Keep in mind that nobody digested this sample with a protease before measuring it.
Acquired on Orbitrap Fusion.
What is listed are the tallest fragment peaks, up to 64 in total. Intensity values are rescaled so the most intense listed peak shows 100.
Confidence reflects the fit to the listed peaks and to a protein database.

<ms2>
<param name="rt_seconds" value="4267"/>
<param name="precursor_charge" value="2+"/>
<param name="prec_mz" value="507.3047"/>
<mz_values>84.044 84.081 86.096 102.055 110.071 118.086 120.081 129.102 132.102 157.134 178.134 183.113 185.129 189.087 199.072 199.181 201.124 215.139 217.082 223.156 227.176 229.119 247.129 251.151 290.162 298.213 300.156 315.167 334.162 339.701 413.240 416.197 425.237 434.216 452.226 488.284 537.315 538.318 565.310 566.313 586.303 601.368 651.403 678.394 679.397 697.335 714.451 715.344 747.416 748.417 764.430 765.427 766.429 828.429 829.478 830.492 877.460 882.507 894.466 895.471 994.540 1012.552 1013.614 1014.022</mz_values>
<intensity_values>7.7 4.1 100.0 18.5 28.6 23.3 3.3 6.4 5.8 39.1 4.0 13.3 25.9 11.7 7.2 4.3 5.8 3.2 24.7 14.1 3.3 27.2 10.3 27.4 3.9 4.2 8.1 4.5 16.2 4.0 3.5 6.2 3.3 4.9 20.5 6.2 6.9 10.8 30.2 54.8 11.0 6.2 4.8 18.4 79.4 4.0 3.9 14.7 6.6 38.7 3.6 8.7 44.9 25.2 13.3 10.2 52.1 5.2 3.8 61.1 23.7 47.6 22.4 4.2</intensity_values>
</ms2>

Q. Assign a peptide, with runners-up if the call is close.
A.
1. ALDLLNNKL [0.98]

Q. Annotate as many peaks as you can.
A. imm(K-NH3) (84.081), imm(L/I) (86.096), y1 (132.102), a2 (157.134), b2 (185.129), b3 (300.156), b4 (413.240), y4 (488.284), y5 (601.368), y6 (714.451), y7 (829.478), b8 (882.507)

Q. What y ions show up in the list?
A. y1, y4, y5, y6 and y7.

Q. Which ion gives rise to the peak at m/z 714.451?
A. Ion: y6. m/z: 714.451. Corresponds to the last 6 residues (LLNNKL), charge 1+.

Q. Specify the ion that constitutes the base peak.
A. m/z 86.096 is imm(L/I): the immonium ion of leucine or isoleucine.

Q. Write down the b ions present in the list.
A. b2, b3, b4 and b8.